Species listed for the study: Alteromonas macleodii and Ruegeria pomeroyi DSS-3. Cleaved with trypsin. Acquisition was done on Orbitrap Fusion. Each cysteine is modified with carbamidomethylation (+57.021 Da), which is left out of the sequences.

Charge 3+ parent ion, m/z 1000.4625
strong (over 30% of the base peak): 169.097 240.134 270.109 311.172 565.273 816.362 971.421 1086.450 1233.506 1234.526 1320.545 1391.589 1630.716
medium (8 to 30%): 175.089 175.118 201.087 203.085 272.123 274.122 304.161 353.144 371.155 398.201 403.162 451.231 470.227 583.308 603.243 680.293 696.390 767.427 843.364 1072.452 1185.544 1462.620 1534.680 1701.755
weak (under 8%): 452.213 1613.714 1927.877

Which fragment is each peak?
| m/z | ion |
|---|---|
| 175.118 | y1+ |
| 304.161 | y2+ |
| 451.231 | y3+ |
| 565.273 | y4+ |
| 680.293 | y5+ |
| 843.364 | y6+ |
| 971.421 | y7+ |
| 1086.450 | y8+ |
| 1233.506 | y9+ |
| 1320.545 | y10+ |
| 1391.589 | y11+ |
| 1462.620 | y12+ |
| 1630.716 | y14+ |
| 1701.755 | y15+ |
| 203.085 | b2+ |
| 274.122 | b3+ |
| 403.162 | b4+ |
| 603.243 | b6+ |
| 1072.452 | b11+ |
| 1185.544 | b12+ |
| 175.089 | a2+ |
| 169.097 | internal-AP |
| 201.087 | internal-AE |
| 240.134 | internal-APA |
| 270.109 | internal-PGD |
| 272.123 | internal-AEA |
| 311.172 | internal-APAA |
| 371.155 | internal-PGDT |
| 398.201 | internal-PAAAS |
| 470.227 | internal-PGDTV |
| 583.308 | internal-PGDTVL |

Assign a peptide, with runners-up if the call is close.
AMAEAEPGDTVLLAPAAASFDQYDNFER
Assignment confidence: 99%

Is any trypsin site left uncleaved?
None were missed.

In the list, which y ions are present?
y1, y2, y3, y4, y5, y6, y7, y8, y9, y10, y11, y12, y14 and y15.

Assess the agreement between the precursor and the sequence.
By calculation the m/z is 1000.4624, which means an error of +0.1 ppm.